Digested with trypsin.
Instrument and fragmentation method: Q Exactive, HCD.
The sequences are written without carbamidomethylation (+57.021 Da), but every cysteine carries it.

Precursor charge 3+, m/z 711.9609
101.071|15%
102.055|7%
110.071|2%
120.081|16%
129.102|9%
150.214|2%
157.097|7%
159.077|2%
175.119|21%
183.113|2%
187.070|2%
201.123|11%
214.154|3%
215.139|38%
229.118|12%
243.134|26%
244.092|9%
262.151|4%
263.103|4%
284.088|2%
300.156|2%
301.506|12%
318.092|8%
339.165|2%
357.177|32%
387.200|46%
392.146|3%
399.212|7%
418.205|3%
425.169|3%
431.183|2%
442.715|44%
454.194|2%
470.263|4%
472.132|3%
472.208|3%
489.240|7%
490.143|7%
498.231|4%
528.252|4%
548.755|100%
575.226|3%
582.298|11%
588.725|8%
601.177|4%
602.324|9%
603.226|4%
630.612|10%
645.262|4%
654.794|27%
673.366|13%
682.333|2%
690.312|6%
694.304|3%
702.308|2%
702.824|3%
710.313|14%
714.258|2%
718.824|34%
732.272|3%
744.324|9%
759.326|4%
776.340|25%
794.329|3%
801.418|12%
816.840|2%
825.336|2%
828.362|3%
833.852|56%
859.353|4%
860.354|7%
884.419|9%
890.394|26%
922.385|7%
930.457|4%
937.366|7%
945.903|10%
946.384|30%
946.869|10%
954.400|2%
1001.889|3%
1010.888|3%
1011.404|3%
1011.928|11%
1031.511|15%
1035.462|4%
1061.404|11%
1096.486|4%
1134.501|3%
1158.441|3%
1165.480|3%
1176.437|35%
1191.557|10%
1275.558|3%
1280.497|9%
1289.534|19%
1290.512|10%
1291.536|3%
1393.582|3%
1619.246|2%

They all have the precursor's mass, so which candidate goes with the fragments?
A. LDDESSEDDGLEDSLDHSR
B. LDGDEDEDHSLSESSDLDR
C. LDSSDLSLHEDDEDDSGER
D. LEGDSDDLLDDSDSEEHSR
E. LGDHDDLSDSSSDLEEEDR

Option D. Matched b and y ions by option: 7 for A, 3 for B, 3 for C, 19 for D and 2 for E.

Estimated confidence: secure
Interpreted peaks:
mz,ion
102.055,E immonium
110.071,H immonium
175.119,y1
215.139,a2
243.134,b2
262.151,y2
300.156,b3
318.092,internal DSD
399.212,y3
528.252,y4
588.725,y10++
645.262,y11++
714.258,b7-H2O
732.272,b7
744.324,y6
759.326,y13++
816.840,y14++
859.353,y7
860.354,y15++
937.366,y17-H2O++
946.384,y8
1001.889,y18-H2O++
1010.888,y18++
1061.404,y9
1158.441,y10-H2O
1176.437,y10
1289.534,y11